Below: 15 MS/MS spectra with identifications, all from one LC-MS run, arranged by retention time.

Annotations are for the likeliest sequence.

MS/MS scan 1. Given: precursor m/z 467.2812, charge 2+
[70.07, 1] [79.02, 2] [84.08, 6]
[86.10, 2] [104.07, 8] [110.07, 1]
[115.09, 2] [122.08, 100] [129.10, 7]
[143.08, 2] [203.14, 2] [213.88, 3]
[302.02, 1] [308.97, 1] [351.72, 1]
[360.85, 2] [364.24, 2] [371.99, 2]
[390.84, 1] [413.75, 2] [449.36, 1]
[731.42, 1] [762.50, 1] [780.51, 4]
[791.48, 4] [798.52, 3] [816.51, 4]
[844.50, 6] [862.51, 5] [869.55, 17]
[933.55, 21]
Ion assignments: 203.14 y2+; 791.48 y7+; 862.51 y8+; 143.08 b2+; 731.42 b7+; 844.50 b8+; 798.52 y8-CH4SO+; 780.51 b8-CH4SO+; 413.75 b8-H2O++; 115.09 a2+; 816.51 a8+; 933.55 precursor+; 84.08 imm. K-NH3; 86.10 imm. L/I
Call: AAM[Oxidation]GKKKIA
Probability: 90%

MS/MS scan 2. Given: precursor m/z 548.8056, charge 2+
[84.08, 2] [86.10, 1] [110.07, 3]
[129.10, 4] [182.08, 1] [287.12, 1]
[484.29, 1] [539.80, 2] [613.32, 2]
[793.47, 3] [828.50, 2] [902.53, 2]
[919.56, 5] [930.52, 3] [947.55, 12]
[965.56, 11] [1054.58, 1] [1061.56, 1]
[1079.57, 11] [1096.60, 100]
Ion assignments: 287.12 y2+; 613.32 y5+; 484.29 b4+; 947.55 b8+; 793.47 b7-NH3+; 930.52 b8-NH3+; 919.56 a8+; 539.80 precursor-H2O++; 1096.60 precursor+; 86.10 imm. L/I; 110.07 imm. H
Call: VIRDRVAHM
Probability: 90%

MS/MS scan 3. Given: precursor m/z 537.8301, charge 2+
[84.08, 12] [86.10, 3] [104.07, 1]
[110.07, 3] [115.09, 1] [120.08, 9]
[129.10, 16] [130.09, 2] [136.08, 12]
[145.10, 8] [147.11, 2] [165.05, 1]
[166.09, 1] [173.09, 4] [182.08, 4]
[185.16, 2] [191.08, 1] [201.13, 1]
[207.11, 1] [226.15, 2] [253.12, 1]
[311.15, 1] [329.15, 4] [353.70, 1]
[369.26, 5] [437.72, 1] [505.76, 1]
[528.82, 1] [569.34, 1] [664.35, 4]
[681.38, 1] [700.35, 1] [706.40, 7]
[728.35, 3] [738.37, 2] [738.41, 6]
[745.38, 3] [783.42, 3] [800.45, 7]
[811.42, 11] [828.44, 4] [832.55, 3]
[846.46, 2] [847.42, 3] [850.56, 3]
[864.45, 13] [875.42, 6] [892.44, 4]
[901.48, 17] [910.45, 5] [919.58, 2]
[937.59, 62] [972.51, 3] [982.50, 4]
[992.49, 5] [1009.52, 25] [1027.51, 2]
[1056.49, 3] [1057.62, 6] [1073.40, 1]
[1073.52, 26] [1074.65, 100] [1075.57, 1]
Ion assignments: 706.40 y6+; 353.70 y6++; 369.26 b3+; 832.55 b7+; 919.58 b8+; 185.16 a2+; 528.82 precursor-H2O++; 1074.65 precursor+; 86.10 imm. L/I; 110.07 imm. H
Call: LVRPPIRSH
Probability: 90%

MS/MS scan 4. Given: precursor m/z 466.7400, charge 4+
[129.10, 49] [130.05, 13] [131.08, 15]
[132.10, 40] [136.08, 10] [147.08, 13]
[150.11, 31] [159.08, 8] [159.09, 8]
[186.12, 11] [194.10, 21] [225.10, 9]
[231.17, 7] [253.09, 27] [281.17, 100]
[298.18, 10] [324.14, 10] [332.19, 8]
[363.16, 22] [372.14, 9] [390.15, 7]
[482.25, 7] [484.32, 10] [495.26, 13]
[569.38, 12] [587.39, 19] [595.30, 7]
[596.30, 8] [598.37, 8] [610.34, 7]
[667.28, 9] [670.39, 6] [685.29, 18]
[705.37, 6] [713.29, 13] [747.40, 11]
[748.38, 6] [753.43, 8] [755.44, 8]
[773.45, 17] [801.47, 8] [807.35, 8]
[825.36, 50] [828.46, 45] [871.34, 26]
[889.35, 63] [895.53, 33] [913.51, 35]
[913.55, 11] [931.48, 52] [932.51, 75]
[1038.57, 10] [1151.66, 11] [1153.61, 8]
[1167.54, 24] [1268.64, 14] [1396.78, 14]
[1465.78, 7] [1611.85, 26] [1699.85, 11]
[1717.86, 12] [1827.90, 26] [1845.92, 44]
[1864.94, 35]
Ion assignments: 147.08 y1+; 332.19 y3+; 495.26 y4+; 596.30 y5+; 1038.57 y8+; 1151.66 y9+; 1611.85 y12+; 253.09 b2+; 390.15 b3+; 713.29 b5+; 1268.64 b9+; 1717.86 b13+; 130.05 y1-NH3+; 372.14 b3-H2O+; 1699.85 b13-H2O+; 225.10 a2+; 685.29 a5+; 136.08 imm. Y; 159.09 imm. W
Call: DHHWHLWKKTYGKQ
Probability: 99%

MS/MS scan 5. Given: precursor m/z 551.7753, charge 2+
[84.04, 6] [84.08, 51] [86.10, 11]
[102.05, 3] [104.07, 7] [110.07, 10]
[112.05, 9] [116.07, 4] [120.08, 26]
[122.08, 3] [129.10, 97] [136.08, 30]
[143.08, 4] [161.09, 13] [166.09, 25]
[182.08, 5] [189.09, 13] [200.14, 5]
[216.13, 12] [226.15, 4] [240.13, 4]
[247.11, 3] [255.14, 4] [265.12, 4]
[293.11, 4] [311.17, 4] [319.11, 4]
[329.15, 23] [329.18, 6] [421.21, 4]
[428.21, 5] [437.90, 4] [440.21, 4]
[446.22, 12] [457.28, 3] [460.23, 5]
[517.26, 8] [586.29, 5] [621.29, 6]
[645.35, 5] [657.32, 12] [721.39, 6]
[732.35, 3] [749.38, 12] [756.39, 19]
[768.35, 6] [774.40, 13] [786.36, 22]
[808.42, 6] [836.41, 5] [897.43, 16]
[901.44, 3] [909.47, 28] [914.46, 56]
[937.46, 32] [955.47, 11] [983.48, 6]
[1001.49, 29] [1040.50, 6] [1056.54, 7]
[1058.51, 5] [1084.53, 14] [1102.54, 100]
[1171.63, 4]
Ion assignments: 166.09 y1+; 329.15 y2+; 586.29 y4+; 657.32 y5+; 786.36 y6+; 914.46 y7+; 1001.49 y8+; 189.09 b2+; 446.22 b4+; 517.26 b5+; 645.35 b6+; 774.40 b7+; 937.46 b8+; 768.35 y6-H2O+; 897.43 y7-NH3+; 983.48 y8-H2O+; 428.21 b4-H2O+; 756.39 b7-H2O+; 460.23 b8-H2O++; 161.09 a2+; 909.47 a8+; 1102.54 precursor+; 200.14 AK internal; 216.13 SK internal; 265.12 EY-CO internal; 293.11 EY internal; 311.17 KEA-H2O internal; 329.18 KEA internal; 421.21 KEY internal; 457.28 KEAK internal; 84.04 imm. E-H2O; 84.08 imm. K-NH3; 102.05 imm. E; 120.08 imm. F; 136.08 imm. Y
Call: TSKEAKEYF
Probability: 99%

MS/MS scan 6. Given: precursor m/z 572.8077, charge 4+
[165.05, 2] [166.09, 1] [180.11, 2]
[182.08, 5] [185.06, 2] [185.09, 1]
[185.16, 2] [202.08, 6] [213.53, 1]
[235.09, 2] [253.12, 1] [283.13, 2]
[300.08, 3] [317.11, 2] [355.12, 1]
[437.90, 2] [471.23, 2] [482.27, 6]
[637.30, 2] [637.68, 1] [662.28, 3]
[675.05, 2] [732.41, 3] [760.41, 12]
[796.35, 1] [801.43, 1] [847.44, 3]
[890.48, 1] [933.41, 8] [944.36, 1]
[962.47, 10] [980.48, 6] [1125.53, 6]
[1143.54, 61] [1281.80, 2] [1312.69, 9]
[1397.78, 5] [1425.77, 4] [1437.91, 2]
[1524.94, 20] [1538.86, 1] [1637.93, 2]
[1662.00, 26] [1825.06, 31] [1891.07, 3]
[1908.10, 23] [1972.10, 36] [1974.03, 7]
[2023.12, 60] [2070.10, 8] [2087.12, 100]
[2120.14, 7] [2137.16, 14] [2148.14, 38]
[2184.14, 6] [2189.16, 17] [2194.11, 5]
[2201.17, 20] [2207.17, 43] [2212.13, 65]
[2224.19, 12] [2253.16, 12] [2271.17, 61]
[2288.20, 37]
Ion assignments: 1281.80 y11+; 1437.91 y12+; 1524.94 y13+; 1662.00 y14+; 1825.06 y15+; 1972.10 y16+; 2087.12 y17+; 2201.17 y18+; 202.08 b2+; 317.11 b3+; 1908.10 y16-CH4SO+; 2023.12 y17-CH4SO+; 2070.10 y17-NH3+; 2137.16 y18-CH4SO+; 2184.14 y18-NH3+; 185.06 b2-NH3+; 300.08 b3-NH3+; 2288.20 precursor+
Call: SNDM[Oxidation]YHSRALQVVRARKQI
Probability: 90%

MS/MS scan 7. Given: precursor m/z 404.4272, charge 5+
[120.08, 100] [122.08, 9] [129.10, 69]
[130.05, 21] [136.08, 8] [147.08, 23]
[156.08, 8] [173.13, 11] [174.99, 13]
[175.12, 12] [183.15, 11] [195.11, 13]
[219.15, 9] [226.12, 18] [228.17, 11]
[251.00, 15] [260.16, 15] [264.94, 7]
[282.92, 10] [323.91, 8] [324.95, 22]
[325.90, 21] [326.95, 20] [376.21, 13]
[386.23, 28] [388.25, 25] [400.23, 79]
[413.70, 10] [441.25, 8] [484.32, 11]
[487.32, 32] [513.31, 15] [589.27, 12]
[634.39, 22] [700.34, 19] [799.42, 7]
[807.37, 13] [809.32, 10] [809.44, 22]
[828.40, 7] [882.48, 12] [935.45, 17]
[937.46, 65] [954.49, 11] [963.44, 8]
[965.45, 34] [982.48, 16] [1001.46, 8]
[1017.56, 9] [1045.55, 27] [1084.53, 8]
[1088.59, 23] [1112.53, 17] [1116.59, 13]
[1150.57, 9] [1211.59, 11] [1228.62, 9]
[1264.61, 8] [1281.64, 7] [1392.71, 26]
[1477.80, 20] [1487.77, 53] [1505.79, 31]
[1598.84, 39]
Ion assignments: 175.12 y1+; 400.23 y3+; 513.31 y4+; 1045.55 b8+; 1116.59 b9+; 1505.79 b12+; 1487.77 b12-H2O+; 1017.56 a8+; 1088.59 a9+; 1477.80 a12+; 120.08 imm. F
Call: LERQFRSQAFNKLPQR
Probability: 90%

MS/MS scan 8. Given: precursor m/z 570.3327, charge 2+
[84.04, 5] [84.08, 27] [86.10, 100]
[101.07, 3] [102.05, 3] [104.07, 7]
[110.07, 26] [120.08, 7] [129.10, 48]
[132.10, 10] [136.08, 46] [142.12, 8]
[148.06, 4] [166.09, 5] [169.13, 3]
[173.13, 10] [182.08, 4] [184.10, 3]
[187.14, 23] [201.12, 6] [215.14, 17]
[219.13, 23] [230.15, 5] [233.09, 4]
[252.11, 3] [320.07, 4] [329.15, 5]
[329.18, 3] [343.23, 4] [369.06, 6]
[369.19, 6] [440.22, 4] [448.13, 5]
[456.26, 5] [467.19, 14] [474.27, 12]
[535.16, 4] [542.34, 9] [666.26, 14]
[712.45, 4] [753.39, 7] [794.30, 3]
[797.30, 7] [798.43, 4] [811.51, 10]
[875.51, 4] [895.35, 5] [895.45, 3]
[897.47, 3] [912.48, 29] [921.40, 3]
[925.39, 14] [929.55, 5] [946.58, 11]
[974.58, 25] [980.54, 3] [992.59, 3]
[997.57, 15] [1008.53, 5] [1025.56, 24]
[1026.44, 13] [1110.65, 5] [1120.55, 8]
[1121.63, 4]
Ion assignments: 166.09 y1+; 329.15 y2+; 712.45 b6+; 811.51 b7+; 974.58 b8+; 946.58 a8+; 84.08 imm. K-NH3; 86.10 imm. L/I; 120.08 imm. F; 136.08 imm. Y
Call: KARKLDVYF
Probability: 85%
Alternative assignments: none of these 15%

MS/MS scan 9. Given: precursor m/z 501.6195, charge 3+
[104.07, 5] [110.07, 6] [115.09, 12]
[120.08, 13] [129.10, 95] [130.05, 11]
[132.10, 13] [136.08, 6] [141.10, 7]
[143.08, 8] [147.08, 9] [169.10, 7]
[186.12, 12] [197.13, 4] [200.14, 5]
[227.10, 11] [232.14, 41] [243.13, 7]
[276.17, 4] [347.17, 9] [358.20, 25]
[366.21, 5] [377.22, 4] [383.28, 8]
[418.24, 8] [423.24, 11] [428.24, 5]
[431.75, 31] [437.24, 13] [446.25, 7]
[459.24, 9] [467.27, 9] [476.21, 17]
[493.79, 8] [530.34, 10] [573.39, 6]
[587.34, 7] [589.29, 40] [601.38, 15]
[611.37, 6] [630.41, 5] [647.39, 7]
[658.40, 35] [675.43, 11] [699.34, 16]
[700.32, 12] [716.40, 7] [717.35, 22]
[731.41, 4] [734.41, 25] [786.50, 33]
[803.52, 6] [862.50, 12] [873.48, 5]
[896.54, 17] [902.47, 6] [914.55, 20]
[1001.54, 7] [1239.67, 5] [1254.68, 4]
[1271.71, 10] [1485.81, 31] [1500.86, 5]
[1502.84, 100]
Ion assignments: 232.14 y2+; 347.17 y3+; 476.21 y4+; 589.29 y5+; 717.35 y6+; 902.47 y8+; 383.28 b3+; 530.34 b4+; 601.38 b5+; 658.40 b6+; 786.50 b7+; 914.55 b8+; 1271.71 b11+; 699.34 y6-H2O+; 700.32 y6-NH3+; 896.54 b8-H2O+; 1254.68 b11-NH3+; 573.39 a5+; 630.41 a6+; 1502.84 precursor+; 120.08 imm. F
Call: RLIFAGKQLEDGR
Probability: 99%

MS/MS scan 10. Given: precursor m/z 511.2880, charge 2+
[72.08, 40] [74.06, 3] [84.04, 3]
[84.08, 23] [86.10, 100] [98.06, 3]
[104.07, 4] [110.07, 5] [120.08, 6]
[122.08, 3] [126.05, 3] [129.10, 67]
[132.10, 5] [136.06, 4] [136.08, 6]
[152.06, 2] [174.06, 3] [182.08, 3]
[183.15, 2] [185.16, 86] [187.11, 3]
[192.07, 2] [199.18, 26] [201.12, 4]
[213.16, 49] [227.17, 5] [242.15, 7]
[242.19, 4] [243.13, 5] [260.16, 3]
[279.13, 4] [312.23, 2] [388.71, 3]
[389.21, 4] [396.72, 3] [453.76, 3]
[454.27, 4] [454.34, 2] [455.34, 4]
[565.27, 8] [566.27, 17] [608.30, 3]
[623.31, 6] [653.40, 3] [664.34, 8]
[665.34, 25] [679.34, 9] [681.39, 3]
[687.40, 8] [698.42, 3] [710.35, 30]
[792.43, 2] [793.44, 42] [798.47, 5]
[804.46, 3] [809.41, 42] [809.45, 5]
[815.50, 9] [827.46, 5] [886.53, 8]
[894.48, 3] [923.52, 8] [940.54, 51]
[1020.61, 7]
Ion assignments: 182.08 y1+; 279.13 y2+; 623.31 y5+; 710.35 y6+; 809.41 y7+; 213.16 b2+; 312.23 b3+; 185.16 a2+; 187.11 VS internal; 72.08 imm. V; 74.06 imm. T; 86.10 imm. L/I; 136.08 imm. Y
Call: VIVSTRSPY
Probability: 98%

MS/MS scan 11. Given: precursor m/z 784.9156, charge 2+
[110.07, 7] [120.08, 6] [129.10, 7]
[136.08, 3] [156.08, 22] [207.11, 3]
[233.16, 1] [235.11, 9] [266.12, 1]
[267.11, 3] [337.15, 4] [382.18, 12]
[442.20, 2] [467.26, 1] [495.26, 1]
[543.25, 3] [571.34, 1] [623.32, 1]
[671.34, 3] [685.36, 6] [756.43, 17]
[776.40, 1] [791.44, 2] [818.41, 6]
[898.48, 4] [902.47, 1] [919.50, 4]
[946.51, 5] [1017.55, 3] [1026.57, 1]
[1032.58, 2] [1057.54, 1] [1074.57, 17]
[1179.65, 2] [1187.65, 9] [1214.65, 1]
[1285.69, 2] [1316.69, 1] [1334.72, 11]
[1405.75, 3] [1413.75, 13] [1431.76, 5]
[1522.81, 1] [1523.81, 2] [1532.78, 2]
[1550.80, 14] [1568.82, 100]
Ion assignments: 156.08 y1+; 442.20 y4+; 543.25 y5+; 671.34 y6+; 818.41 y7+; 946.51 y8+; 1017.55 y9+; 1074.57 y10+; 1187.65 y11+; 1334.72 y12+; 1405.75 y13+; 235.11 b2+; 382.18 b3+; 495.26 b4+; 623.32 b6+; 898.48 b8+; 1026.57 b9+; 1214.65 b11+; 1285.69 b12+; 1413.75 b13+; 266.12 y2-H2O+; 267.11 y2-NH3+; 1057.54 y10-NH3+; 207.11 a2+; 467.26 a4+; 776.40 precursor-NH3++; 1568.82 precursor+; 110.07 imm. H; 120.08 imm. F; 136.08 imm. Y
Call: YAFLGAKFKTSAQH
Probability: 99%

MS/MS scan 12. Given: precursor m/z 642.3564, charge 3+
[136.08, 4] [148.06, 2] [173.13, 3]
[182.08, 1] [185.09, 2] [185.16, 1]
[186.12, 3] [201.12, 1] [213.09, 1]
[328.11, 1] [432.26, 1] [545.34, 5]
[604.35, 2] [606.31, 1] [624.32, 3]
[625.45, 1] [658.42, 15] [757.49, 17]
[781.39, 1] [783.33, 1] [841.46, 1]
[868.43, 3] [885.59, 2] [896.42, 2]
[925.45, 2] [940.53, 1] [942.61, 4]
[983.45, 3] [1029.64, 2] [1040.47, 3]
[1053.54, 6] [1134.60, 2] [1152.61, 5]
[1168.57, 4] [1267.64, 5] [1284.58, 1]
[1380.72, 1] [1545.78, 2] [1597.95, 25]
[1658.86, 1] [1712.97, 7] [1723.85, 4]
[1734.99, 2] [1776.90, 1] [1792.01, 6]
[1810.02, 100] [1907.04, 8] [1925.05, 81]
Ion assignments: 432.26 y4+; 545.34 y5+; 658.42 y6+; 757.49 y7+; 885.59 y8+; 942.61 y9+; 1029.64 y10+; 1597.95 y15+; 1712.97 y16+; 1810.02 y17+; 213.09 b2+; 328.11 b3+; 783.33 b7+; 896.42 b8+; 983.45 b9+; 1040.47 b10+; 1168.57 b11+; 1267.64 b12+; 1380.72 b13+; 1792.01 y17-H2O+; 185.09 a2+; 868.43 a8+; 1925.05 precursor+; 173.13 LS-CO internal; 186.12 GK internal; 201.12 LS internal
Call: DPDGQRNLSGKVILRVTG
Probability: 99%

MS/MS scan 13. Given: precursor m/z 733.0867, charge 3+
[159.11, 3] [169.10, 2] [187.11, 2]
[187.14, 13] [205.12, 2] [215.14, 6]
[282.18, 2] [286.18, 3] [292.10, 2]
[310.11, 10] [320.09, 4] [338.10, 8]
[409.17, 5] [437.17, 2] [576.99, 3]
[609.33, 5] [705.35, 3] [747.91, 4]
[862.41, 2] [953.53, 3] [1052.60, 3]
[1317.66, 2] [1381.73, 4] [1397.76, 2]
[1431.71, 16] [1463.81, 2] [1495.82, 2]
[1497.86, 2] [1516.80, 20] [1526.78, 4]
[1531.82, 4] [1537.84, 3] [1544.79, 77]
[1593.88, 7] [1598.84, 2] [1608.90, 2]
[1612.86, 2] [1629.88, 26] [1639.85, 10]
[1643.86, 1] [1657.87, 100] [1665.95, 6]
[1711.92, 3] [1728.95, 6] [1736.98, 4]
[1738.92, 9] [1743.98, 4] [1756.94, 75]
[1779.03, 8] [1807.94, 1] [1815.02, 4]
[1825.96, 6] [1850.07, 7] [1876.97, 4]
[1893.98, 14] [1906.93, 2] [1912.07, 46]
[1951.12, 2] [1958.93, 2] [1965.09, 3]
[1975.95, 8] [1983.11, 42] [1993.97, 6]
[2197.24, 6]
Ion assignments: 862.41 y7+; 1531.82 y13+; 1743.98 y15+; 1815.02 y16+; 1912.07 y17+; 1983.11 y18+; 215.14 b2+; 286.18 b3+; 1951.12 b18+; 1965.09 y18-H2O+; 187.14 a2+; 2197.24 precursor+; 282.18 IAP internal
Call: TIAPALVSKKLNVTEQEKID
Probability: 90%

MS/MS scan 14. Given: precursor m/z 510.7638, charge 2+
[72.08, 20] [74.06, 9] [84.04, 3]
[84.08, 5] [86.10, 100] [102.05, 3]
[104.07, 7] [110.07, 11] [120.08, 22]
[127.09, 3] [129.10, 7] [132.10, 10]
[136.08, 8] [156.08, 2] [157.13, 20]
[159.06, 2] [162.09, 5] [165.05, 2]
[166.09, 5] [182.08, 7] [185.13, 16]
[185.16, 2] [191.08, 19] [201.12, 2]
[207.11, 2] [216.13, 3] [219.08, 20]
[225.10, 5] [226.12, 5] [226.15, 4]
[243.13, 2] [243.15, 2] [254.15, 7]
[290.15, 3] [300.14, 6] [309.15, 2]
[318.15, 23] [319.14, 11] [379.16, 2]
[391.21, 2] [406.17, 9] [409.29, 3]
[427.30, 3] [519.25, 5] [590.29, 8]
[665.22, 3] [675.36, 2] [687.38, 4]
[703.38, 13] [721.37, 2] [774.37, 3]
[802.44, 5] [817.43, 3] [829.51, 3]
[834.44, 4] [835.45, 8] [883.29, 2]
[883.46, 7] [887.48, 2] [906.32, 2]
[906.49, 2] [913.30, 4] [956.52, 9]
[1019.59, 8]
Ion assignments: 182.08 y1+; 319.14 y2+; 406.17 y3+; 519.25 y4+; 590.29 y5+; 703.38 y6+; 802.44 y7+; 219.08 b2+; 318.15 b3+; 254.15 b3-CH4SO+; 300.14 b3-H2O+; 191.08 a2+; 290.15 a3+; 157.13 LA-CO internal; 185.13 LA internal; 201.12 IS internal; 225.10 SH internal; 72.08 imm. V; 86.10 imm. L/I; 110.07 imm. H; 136.08 imm. Y
Call: M[Oxidation]AVLAISHY
Probability: 99%

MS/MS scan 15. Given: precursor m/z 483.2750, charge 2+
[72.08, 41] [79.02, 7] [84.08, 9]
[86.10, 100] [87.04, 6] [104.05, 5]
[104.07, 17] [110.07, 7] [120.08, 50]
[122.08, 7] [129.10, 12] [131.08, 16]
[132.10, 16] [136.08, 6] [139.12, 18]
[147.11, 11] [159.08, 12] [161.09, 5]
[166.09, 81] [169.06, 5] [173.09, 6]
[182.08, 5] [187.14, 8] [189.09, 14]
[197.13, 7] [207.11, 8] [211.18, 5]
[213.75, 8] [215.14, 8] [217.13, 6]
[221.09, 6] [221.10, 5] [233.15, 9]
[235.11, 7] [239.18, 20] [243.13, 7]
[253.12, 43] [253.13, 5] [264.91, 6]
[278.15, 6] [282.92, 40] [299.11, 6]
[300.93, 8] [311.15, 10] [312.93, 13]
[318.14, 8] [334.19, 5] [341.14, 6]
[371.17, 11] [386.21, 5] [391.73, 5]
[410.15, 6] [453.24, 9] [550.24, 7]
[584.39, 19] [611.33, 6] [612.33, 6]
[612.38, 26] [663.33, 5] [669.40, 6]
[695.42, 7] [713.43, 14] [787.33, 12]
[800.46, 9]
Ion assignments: 166.09 y1+; 253.12 y2+; 159.08 b2+; 386.21 b4+; 612.38 b6+; 713.43 b7+; 800.46 b8+; 235.11 y2-H2O+; 695.42 b7-H2O+; 391.73 b8-H2O++; 131.08 a2+; 584.39 a6+; 161.09 TS-CO internal; 187.14 LT-CO internal; 189.09 TS internal; 197.13 LT-H2O internal; 215.14 LT internal; 86.10 imm. L/I; 120.08 imm. F
Call: SAARLLTSF
Probability: 99%

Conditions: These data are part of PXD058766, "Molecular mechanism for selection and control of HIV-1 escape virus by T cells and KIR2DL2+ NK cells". Species in the dataset: Homo sapiens and Human immunodeficiency virus 1. Sample conditions: strain: CD4.221-C*12:02; material: B lymphoblastoid cells; treatment: HIV-1 NL4-3 infection; genotype: virus wild type; time: 3 days post infection; extract: HLA class I peptides (W6/32 immunoprecipitation); fraction: odd fraction pool. Digestion: none; peptides measured without protease treatment. MS instrument: Q Exactive HF.